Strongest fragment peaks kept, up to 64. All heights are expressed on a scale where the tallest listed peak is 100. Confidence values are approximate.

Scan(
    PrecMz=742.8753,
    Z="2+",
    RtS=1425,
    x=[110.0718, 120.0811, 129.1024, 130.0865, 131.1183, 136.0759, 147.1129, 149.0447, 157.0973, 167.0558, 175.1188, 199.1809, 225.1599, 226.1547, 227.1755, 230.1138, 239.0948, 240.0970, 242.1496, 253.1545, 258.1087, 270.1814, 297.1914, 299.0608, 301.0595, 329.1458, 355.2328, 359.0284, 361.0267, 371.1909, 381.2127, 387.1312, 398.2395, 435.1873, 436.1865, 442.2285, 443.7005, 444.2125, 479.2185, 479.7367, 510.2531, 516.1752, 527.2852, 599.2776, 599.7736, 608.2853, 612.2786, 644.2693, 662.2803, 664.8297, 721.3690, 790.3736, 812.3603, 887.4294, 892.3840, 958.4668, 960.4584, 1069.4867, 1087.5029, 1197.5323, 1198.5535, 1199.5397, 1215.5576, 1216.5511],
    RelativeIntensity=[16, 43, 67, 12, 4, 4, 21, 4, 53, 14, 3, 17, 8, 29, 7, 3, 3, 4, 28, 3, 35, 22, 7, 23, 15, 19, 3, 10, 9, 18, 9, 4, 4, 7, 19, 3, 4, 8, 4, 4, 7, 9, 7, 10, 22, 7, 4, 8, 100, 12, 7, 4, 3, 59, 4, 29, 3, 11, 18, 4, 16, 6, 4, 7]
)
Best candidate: [+43.0058]-LIQEAPKPEC[+57.0215]EK
ID confidence: very strong, 99%
Precursor mass error: +1.3 ppm
Matched intensity: 71%
Cleavages seen: 9 of 11
From protein: C4b-binding protein beta chain (C4BPB, P20851)
Assignments:
129.1024 → a1
130.0865 → y1-NH3
147.1129 → y1
157.0973 → b1
226.1547 → internal-PK
230.1138 → internal-QE-CO
240.0970 → internal-QE-H2O
242.1496 → internal-IQ
258.1087 → internal-QE
270.1814 → b2
297.1914 → internal-APK
329.1458 → internal-QEA
371.1909 → internal-IQE
381.2127 → b3-NH3
387.1312 → internal-PEC[+57.0215]
398.2395 → b3
436.1865 → y3
442.2285 → internal-IQEA
479.7367 → y8++
510.2531 → b4-NH3
516.1752 → internal-PEC[+57.0215]E
527.2852 → b4
599.2776 → y10-H2O++
599.7736 → y10-NH3++
608.2853 → y10++
612.2786 → internal-PKPEC[+57.0215]
644.2693 → y5-H2O
662.2803 → y5
664.8297 → y11++
790.3736 → y6
887.4294 → y7
958.4668 → y8
1087.5029 → y9
1215.5576 → y10

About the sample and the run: The sample originates from Homo sapiens. Experimental condition: material: lung tissue; clinical group: adjacent non-tumor lung; method: label-free LC-MS/MS, Q Exactive, basic reversed-phase fractionation; fraction: bRPLC fraction 02. Protease used: trypsin. Fragmentation type: HCD.